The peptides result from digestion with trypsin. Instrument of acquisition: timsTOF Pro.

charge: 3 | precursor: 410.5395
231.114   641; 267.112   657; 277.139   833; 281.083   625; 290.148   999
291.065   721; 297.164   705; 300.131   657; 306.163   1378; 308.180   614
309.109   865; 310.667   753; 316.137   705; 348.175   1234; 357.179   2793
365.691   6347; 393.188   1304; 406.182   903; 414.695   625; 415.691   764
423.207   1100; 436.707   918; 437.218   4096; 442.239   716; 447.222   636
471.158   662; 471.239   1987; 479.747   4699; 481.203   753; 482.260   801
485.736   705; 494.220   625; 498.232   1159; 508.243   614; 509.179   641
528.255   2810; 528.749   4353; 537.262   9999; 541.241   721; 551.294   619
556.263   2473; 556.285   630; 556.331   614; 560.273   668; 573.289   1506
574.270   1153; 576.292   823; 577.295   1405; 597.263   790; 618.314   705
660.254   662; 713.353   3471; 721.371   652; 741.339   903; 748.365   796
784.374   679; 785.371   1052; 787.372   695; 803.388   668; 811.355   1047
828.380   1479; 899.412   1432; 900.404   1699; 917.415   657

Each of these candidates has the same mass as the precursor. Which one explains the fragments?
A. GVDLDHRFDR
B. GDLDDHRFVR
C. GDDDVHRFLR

Chosen: A (GVDLDHRFDR). b and y ions matched to peaks: 8 for A, 1 for B and 1 for C.

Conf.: 0.99
Peak annotations:
290.148 → y2
297.164 → y4++
357.179 → y5-NH3++
365.691 → y5++
414.695 → y6-NH3++
423.207 → y6++
437.218 → y3
471.239 → y7-NH3++
479.747 → y7++
481.203 → int. DLDH
528.255 → b9++
528.749 → y8-NH3++
537.262 → y8++
556.263 → int. DHRF
576.292 → y4-NH3
713.353 → y5-NH3
828.380 → y6-NH3